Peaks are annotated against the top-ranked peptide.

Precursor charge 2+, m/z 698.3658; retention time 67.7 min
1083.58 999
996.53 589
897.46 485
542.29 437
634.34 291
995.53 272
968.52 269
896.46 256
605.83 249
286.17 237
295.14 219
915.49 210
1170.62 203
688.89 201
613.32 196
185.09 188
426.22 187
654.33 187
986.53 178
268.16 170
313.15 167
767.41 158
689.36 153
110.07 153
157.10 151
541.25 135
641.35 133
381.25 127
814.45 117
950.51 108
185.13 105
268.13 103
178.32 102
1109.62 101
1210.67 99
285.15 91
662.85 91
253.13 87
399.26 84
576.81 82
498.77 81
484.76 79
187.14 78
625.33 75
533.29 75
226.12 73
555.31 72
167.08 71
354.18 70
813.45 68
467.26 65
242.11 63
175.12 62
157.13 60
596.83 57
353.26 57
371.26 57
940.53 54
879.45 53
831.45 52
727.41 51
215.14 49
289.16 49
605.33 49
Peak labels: 110.07: immonium H, 157.10: int PS-CO, 167.08: int PS-H2O, 185.09: int PS, 187.14: int LT-CO, 215.14: int LT, 226.12: b3, 242.11: int GPS, 253.13: y2, 285.15: a4, 295.14: b4-H2O, 313.15: b4, 354.18: y3, 467.26: y4, 484.76: y9-H2O^2+, 533.29: y10-H2O^2+, 542.29: y10^2+, 576.81: y11-H2O^2+, 625.33: y12-H2O^2+, 634.34: y12^2+, 662.85: y13^2+, 689.36: precursor-H2O^2+, 727.41: y6, 814.45: y7, 915.49: y8, 968.52: y9-H2O, 986.53: y9, 1083.58: y10, 1170.62: y11
Suggested sequence: AGPSPATSIFLTHP, 0.99
Precursor mass error: -1.7 ppm
Matched intensity: 49%
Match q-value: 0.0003
Observed mass: 1394.717 Da
Likely co-fragmented peptide: LATIVEIIDHNR, 2+, precursor 697.39. Ions: 175.12: y1, 185.13: b2, 286.17: b3, 289.16: y2, 399.26: b4, 426.22: y3, 541.25: y4, 654.33: y5, 767.41: y6, 896.46: y7, 995.53: y8

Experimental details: The study's record names Yarrowia lipolytica and Rhodotorula toruloides. For digestion, trypsin was used. Method used for fragmentation: HCD.